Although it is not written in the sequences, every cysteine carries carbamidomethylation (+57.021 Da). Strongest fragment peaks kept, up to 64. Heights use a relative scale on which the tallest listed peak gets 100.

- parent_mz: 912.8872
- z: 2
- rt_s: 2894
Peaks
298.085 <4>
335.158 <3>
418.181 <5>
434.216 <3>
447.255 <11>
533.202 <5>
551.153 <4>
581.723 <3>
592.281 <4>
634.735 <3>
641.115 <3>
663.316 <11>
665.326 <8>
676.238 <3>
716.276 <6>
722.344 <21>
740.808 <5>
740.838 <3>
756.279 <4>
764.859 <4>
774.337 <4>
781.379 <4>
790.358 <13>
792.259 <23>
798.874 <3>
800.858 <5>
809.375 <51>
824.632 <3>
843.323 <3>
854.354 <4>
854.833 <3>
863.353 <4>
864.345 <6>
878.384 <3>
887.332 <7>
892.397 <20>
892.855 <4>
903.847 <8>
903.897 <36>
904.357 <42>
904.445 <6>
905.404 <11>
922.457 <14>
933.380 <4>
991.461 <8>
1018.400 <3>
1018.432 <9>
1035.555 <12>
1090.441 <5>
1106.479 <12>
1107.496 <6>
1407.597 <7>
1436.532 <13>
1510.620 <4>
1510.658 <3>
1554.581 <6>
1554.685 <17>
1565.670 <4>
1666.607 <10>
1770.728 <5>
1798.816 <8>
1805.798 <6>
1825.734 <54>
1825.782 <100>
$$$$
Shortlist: {"VCGTDWDVNDASAVCR": "high"}
Formula: C73H113N23O28S2
Precursor mass error: +1.7 ppm
Backbone bonds with an ion: 10 of 15
Peak identities: b4 (418.181), y3 (434.216), b5 (533.202), y5 (592.281), y6 (663.316), y14-H2O^2 (774.337), y15-H2O^2 (854.354), y15-NH3^2 (854.833), y15^2 (863.353), y8 (892.397), precursor-H2O^2 (903.897), precursor-NH3^2 (904.357), b8 (933.380), y9 (991.461), y10 (1106.479), y12 (1407.597), y14 (1565.670)

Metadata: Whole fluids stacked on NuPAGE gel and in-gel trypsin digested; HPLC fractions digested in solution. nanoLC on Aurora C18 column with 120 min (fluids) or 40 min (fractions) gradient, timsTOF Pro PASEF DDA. Protease used: trypsin. The instrument was timsTOF Pro.